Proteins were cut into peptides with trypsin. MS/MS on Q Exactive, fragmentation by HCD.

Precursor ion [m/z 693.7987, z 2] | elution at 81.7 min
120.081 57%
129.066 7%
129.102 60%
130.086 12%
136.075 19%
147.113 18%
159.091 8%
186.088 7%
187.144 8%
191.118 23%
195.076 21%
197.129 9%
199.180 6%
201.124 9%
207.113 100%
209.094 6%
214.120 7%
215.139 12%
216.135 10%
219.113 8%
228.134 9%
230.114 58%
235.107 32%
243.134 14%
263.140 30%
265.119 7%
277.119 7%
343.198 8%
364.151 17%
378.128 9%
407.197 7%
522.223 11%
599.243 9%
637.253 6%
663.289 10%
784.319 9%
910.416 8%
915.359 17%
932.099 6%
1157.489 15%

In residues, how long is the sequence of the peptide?
The peptide is 11 residues long.

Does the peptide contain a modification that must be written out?
No modifications to list.

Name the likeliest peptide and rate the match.
TQLEMFDDMEK, probability 0.99

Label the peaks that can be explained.
120.081 imm(F) | 129.102 y1-18 | 130.086 y1-17 | 147.113 y1 | 230.114 b2 | 343.198 b3 | 378.128 FDD internal | 407.197 y3 | 522.223 y4 | 637.253 y5 | 784.319 y6 | 915.359 y7 | 1157.489 y9

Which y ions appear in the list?
y1, y3, y4, y5, y6, y7 and y9.

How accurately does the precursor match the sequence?
Taking 693.7994 as the calculated m/z, the error equals -1.0 ppm.

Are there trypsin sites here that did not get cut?
Missed sites: 0.